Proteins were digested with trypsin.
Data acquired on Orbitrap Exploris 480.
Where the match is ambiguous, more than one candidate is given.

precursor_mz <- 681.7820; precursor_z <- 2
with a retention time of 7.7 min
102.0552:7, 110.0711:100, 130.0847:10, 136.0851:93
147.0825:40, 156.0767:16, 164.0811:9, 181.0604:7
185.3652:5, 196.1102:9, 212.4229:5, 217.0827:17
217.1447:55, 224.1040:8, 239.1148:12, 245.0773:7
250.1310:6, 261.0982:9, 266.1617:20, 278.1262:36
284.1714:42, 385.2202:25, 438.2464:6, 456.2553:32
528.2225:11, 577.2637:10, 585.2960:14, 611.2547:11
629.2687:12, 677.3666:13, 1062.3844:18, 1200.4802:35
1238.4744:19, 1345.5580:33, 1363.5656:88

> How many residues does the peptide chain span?
Its length is 11 residues.

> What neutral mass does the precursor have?
A neutral mass of 1361.549 Da follows from (m/z − 1.00728) × 2.

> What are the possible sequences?
(+26)-HNSYTC(mmts)EATHK
Estimated probability: 90%
Could also be: none

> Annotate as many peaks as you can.
102.0552,imm E
110.0711,imm H
130.0847,y1-NH3
136.0851,a1
164.0811,b1
239.1148,internal TH
250.1310,a2
261.0982,b2-NH3
266.1617,y2-H2O
278.1262,b2
284.1714,y2
385.2202,y3
438.2464,y4-H2O
456.2553,y4
528.2225,b4
585.2960,y5
611.2547,b5-H2O
629.2687,b5
1062.3844,b9-NH3

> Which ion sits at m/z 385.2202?
That's y3 at m/z 385.2202, in other words the last 3 residues (THK), charge 1+.